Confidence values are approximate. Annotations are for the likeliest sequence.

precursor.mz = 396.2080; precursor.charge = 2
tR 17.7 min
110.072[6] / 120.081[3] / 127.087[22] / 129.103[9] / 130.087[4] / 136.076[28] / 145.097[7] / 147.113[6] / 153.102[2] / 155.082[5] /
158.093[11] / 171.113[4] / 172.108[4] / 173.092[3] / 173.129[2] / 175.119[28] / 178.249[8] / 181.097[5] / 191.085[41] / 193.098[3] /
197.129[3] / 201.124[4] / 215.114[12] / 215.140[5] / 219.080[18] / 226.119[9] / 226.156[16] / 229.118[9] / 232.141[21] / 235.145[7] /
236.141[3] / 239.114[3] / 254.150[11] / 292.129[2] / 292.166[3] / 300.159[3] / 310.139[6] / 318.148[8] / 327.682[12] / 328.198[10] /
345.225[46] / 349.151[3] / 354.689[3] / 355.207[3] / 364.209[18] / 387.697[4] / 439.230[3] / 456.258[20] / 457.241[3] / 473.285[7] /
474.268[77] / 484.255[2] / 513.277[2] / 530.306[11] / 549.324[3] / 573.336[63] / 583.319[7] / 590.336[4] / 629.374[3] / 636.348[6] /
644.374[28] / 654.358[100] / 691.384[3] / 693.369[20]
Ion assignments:
474.27  y4
573.34  y5
345.23  y3
191.09  a2
175.12  y1
644.37  y6
232.14  y2
456.26  y4-H2O
364.21  p-CH4SO++
219.08  b2
215.11  y2-NH3
254.15  b3-CH4SO
158.09  y1-NH3
328.20  y3-NH3
229.12  internal-VE
318.15  b3
155.08  b2-CH4SO
201.12  internal-VE-CO
387.70  p-NH3++
171.11  internal-AV
300.16  internal-AVE
457.24  y4-NH3
Match: M[+15.9949]AVELGR [confident]
Molecular formula: C32H58N10O11S
Monoisotopic mass: 790.4007 Da
Precursor mass error: +0.9 ppm
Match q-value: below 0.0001
Observed mass: 790.401 Da

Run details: Origin (species): Moorella thermoacetica ATCC 39073. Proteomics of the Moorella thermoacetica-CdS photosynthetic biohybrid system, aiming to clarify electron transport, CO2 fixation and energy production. The protease used was trypsin. The instrument in this experiment was Orbitrap Fusion Lumos; ions were fragmented by HCD.